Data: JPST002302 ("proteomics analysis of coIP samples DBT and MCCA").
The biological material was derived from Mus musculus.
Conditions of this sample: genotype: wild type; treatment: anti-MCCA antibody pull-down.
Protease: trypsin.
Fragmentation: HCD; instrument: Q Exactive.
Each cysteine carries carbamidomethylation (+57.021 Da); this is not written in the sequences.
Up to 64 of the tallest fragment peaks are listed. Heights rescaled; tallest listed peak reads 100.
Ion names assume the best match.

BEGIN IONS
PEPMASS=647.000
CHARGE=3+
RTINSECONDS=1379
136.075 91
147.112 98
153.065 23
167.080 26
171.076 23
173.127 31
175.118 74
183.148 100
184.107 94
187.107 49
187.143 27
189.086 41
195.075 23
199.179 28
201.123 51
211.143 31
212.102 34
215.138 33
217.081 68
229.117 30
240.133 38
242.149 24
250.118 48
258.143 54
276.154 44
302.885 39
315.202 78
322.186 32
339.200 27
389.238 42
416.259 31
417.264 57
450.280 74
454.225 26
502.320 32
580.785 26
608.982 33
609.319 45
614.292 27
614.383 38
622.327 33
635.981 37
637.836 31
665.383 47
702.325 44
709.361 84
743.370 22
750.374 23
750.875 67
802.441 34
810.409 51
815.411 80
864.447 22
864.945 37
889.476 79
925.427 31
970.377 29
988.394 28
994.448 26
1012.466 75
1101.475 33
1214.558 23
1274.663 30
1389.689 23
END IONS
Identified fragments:
147.112	y1
184.107	a2
136.075	immonium Y
889.476	y7
258.143	y2-18
665.383	y5
609.319	y17(3+) M+1
276.154	y2
389.238	y3
864.945	y16(2+) M+1
802.441	y6
212.102	b2
608.982	y17(3+)
502.320	y4
637.836	y12(2+)
1274.663	y12
339.200	int(PLQ)
454.225	int(PLQD)
1389.689	y13
195.075	b2-17
750.374	y14-18(2+)
864.447	y16(2+)
Proposed peptide: NPPLQDGGASISHYIIEK
Conf.: very strong
Molecular formula: C86H135N23O28
Intensity explained: 35%
Bonds covered: 11 of 17
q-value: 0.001
Source protein: Titin (Ttn, A2ASS6)
Cleavage: one end was not made by the enzyme
Residues whose order the peaks leave open: P3-Q5, G7-I11